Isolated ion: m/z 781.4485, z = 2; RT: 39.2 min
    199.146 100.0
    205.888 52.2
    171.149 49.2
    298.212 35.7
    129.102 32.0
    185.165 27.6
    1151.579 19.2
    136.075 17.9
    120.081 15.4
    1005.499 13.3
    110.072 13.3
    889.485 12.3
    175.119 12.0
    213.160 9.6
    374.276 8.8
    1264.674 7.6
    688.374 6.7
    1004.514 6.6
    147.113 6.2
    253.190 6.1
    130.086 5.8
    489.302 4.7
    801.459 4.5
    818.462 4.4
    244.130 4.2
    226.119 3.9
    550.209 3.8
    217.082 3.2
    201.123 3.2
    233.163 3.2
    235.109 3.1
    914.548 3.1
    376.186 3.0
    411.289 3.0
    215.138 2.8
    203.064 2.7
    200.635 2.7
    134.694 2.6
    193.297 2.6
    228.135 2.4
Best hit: VVVIFDASEIDKVK - 99%
Mods: none | Molecular formula: C72H120N16O22 | Intensity explained: 69% | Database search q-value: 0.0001 | Source protein: Phosphoenolpyruvate synthase (ppsA, P42850) | Protein positions: 395-408 | Organism: Pyrococcus furiosus | Precursor neutral mass: 1560.882 Da
Fragment annotation:
    199.146 100.0 <b2>
    205.888 52.2 <none>
    171.149 49.2 <a2>
    298.212 35.7 <b3>
    129.102 32.0 <y1-H2O>
    185.165 27.6 <internal VI-CO>
    1151.579 19.2 <y10>
    136.075 17.9 <none>
    120.081 15.4 <imm. F>
    1005.499 13.3 <none>
    110.072 13.3 <none>
    889.485 12.3 <y8>
    175.119 12.0 <none>
    213.160 9.6 <internal VI>
    374.276 8.8 <y3>
    1264.674 7.6 <y11>
    688.374 6.7 <none>
    1004.514 6.6 <y9>
    147.113 6.2 <y1>
    253.190 6.1 <none>
    130.086 5.8 <y1-NH3>
    489.302 4.7 <y4>
    801.459 4.5 <none>
    818.462 4.4 <y7>
    244.130 4.2 <internal DK>
    226.119 3.9 <none>
    550.209 3.8 <none>
    217.082 3.2 <internal SE>
    201.123 3.2 <none>
    233.163 3.2 <none>
    235.109 3.1 <none>
    914.548 3.1 <none>
    376.186 3.0 <internal IFD>
    411.289 3.0 <b4>
    215.138 2.8 <none>
    203.064 2.7 <none>
    200.635 2.7 <none>
    134.694 2.6 <none>
    193.297 2.6 <none>
    228.135 2.4 <none>

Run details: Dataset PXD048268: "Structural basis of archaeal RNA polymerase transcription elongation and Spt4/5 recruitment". Taxon: Pyrococcus furiosus. Sample details: material: His-tag affinity eluate from cell lysate; genotype: His-tagged rpoD (RNA polymerase subunit D); treatment: pulldown bait: His-tagged RNA polymerase; time: 12 hours growth; medium: half-strength SME with yeast extract, peptone, pyruvate; setting: 95 °C, anaerobic. Digestion protease: trypsin. MS used: Q Exactive HF.